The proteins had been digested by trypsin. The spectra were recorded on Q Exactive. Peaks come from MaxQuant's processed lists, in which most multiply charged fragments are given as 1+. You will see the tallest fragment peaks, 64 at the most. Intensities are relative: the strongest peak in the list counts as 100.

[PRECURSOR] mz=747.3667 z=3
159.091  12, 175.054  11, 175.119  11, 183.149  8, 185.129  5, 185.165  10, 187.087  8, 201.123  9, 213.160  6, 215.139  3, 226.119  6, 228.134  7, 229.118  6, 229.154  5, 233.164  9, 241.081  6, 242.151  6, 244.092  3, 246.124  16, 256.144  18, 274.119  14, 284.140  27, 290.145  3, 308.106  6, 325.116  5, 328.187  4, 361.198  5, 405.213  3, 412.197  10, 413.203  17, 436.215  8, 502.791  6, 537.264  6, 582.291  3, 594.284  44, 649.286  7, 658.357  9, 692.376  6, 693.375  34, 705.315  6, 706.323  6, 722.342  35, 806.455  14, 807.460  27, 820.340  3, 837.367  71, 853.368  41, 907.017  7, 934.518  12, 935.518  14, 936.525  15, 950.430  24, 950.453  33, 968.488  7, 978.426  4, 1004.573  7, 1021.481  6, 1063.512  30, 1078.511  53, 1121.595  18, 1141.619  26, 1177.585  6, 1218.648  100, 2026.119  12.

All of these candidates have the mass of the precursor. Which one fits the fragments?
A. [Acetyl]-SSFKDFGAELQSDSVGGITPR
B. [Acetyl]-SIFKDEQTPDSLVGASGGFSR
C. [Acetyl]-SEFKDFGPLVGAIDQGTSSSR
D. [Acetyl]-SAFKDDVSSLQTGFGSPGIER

Answer: C
Matched b and y ions stand at 1 for A, 1 for B, 14 for C and 2 for D.

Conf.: almost certain, 99%
Fragment annotation:
175.119  y1
436.215  y4
537.264  y5
594.284  y6
722.342  y7
837.367  y8
950.453  y9
1021.481  y10
1078.511  y11
1177.585  y12
649.286  b5
853.368  b7
950.430  b8
1063.512  b9
705.315  y7-NH3
820.340  y8-NH3
241.081  b2-H2O
185.129  internal AI
185.165  internal LV-CO
201.123  internal ID-CO
213.160  internal LV
228.134  internal VGA
229.118  internal ID
242.151  internal GAI
244.092  internal DQ
405.213  internal EFK